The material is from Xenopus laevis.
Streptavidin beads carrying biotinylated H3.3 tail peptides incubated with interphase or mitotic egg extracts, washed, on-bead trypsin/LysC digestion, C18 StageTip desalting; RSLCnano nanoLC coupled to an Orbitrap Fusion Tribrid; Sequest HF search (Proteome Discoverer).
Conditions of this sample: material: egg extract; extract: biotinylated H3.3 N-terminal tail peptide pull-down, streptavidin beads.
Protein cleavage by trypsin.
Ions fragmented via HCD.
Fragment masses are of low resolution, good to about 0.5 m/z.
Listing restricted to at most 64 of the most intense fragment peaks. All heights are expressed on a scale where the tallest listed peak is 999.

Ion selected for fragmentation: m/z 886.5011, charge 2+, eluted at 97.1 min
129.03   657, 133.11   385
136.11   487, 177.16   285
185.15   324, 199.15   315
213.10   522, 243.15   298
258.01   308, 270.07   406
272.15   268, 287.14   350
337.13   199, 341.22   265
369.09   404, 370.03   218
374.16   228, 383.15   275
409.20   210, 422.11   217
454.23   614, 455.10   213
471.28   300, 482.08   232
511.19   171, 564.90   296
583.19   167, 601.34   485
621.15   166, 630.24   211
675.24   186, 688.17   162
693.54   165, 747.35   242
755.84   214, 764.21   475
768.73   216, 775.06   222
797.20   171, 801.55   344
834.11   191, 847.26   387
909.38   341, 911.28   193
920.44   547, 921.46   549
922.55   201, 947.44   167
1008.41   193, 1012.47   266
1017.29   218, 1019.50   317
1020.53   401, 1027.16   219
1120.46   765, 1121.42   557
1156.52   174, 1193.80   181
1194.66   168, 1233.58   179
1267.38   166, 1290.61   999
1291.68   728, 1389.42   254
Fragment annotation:
ion	m/z
y3	374.16
y5	601.34
y6	764.21
y8	920.44
y9	1019.50
y10	1120.46
y11	1233.58
y12	1290.61
y15++	801.55
b4	383.15
b5	482.08
b10	909.38
b11	1008.41
y1-H2O	129.03
y2-NH3	258.01
y5-H2O	583.19
y6-NH3	747.35
a6	511.19
imm. Y	136.11
y10 isotope	1121.42
y12 isotope	1291.68
Assignment: LGPDVGLTVGVYNLVQK [99%]
Chemical formula: C81H134N20O24 | Theoretical neutral mass: 1770.9880 Da | Matched intensity: 43% | Cleavages seen: 11 of 16 | Measured neutral mass: 1770.988 Da